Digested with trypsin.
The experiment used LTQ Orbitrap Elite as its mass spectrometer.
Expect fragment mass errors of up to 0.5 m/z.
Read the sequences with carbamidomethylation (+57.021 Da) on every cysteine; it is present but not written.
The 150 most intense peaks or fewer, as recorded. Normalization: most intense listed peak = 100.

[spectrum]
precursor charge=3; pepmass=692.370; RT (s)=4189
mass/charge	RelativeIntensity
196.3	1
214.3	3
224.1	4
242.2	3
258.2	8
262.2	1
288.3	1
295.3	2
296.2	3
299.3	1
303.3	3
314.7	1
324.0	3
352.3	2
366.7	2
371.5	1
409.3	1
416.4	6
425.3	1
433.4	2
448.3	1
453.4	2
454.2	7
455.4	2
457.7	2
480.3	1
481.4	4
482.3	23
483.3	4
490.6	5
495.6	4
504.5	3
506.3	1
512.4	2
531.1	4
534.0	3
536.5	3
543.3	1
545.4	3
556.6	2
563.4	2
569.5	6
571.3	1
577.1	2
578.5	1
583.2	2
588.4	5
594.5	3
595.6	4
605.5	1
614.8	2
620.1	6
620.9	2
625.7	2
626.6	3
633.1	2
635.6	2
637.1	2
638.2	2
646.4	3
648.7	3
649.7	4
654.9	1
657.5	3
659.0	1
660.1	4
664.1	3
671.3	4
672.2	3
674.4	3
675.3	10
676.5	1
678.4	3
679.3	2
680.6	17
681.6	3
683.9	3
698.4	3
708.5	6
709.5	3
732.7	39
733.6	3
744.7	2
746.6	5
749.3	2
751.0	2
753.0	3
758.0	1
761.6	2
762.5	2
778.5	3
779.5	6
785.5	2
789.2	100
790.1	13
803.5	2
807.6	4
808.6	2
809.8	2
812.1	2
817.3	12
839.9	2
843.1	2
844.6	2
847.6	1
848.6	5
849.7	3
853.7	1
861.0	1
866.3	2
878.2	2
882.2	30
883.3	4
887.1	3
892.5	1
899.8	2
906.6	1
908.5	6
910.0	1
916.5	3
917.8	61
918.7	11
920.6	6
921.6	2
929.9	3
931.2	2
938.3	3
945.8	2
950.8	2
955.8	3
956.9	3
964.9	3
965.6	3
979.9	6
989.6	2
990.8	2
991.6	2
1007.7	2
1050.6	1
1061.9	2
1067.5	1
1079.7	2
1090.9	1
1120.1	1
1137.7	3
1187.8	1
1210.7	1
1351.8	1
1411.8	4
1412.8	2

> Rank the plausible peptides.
{"QIAWINVLSAMSDTEIRK": 0.99}

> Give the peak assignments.
789.2 y14 2+, 917.8 y16 2+, 732.7 y13 2+, 882.2 y15 2+, 482.3 b4-NH3, 675.3 y12 2+, 569.5 y10 2+, 416.4 y3, 708.5 b6-H2O, 848.6 y7, 807.6 b7-H2O, 483.3 b4-NH3 isotope, 646.4 y5, 1137.7 y10, 545.4 y4, 242.2 b2, 849.7 y7 isotope, 214.3 a2, 303.3 y2, 761.6 y6, 295.3 b3-H2O

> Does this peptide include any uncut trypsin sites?
Missed after R17; count 1.

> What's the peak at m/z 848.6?
It is y7 at m/z 848.6: the last 7 residues (SDTEIRK), charge 1+.

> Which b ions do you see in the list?
b2.